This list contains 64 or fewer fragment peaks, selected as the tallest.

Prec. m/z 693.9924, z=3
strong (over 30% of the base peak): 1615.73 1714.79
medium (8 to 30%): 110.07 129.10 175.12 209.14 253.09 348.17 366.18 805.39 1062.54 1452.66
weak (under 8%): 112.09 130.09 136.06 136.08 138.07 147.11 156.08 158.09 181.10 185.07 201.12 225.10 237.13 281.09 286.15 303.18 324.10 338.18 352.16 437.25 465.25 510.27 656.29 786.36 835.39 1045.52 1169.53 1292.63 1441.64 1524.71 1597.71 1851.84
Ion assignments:
y(1) +R: 175.12
y(3) +GA: 303.18
y(7): 805.39
y(9) +TR: 1062.54
y(11) +TE: 1292.63
y(12) +C(+57.02): 1452.66
y(13) +Y: 1615.73
y(14) +V: 1714.79
y(15) +H: 1851.84
y(16)³⁺ +D: 656.29
b(3) +LDH: 366.18
b(4) +V: 465.25
y(1)-NH3: 158.09
y(3)-NH3: 286.15
y(9)-NH3: 1045.52
y(13)-H2O: 1597.71
b(3)-H2O: 348.17
a(2): 201.12
a(3): 338.18
a(4): 437.25
int. HV-CO: 209.14
int. DH-CO: 225.10
int. HV: 237.13
int. DH: 253.09
int. YC(+57.02): 324.10
int. DHV: 352.16
imm(H): 110.07
imm(R-NH3): 112.09
imm(Y): 136.08
Peptide candidates:
1) LDHVYC(+57.02)TETRPYNQGAR | confident
Formula: C88H134N28O29S
Error: -1.8 ppm
Share of listed intensity explained: 89%
Residues whose order the peaks leave open: T7-E8, T9-R10, P11-Q14, G15-A16

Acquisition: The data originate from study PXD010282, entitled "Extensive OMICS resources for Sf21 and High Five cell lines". Species in the dataset: Spodoptera frugiperda and Trichoplusia ni. Recorded for this sample: strain: Sf21; material: cells; extract: tryptic peptides, high pH reversed-phase prefractionated; method: MaxQuant Andromeda peak list, HCD FTMS. Digestion was done with trypsin. Fragments with a clear isotope pattern were recalculated as singly charged ions.